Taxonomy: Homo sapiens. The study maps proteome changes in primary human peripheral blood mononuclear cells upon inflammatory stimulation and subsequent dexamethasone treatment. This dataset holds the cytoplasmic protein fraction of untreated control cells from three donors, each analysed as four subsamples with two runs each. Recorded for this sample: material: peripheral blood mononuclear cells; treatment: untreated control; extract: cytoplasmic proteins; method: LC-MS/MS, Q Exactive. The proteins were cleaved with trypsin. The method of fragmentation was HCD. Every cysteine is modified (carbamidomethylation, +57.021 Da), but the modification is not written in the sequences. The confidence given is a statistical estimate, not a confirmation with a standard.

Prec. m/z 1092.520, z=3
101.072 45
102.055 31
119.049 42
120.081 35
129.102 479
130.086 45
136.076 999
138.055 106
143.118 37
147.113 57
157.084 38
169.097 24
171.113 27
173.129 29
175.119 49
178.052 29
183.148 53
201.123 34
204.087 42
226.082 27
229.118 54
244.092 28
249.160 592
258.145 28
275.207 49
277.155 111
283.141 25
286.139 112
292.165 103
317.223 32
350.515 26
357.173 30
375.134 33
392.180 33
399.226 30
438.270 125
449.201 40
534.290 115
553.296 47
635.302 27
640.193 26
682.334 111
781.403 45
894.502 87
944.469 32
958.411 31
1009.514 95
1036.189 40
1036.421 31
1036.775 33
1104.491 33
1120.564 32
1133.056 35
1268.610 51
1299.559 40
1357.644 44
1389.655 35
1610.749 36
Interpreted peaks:
* 147.11 = y1 +K
* 275.21 = y2 +K
* 438.27 = y3 +Y
* 553.30 = y4 +D
* 682.33 = y5 +E
* 781.40 = y6 +V
* 894.50 = y7 +L
* 1009.51 = y8 +D
* 1268.61 = y10 +MQ
* 1610.75 = y13 +LNN[+0.9840]
* 1357.64 = y23^2
* 277.16 = b2 +YL
* 392.18 = b3 +D
* 449.20 = b4 +G
* 1120.56 = b10
* 129.10 = y1-18
* 130.09 = y1-17
* 249.16 = a2
* 143.12 = int. GL-28
* 171.11 = int. GL
* 201.12 = int. LD-28
* 229.12 = int. LD
* 244.09 = int. QD
* 286.14 = int. LDG
* 292.17 = int. YK
* 357.17 = int. ELN
* 375.13 = int. N[+0.9840]MQ
* 101.07 = Q immonium
* 102.06 = E immonium
* 136.08 = Y immonium
Sequences that fit: {"YLDGLTAERTSQNSELNN[+0.9840]MQDLVEDYKK": 0.45, "YLDGLTAERTSQNSELN[+0.9840]NMQDLVEDYKK": 0.20, "YLDGLTAERTSQNSELNNMQ[+0.9840]DLVEDYKK": 0.10, "YLDGLTAERTSQN[+0.9840]SELNNMQDLVEDYKK": 0.10}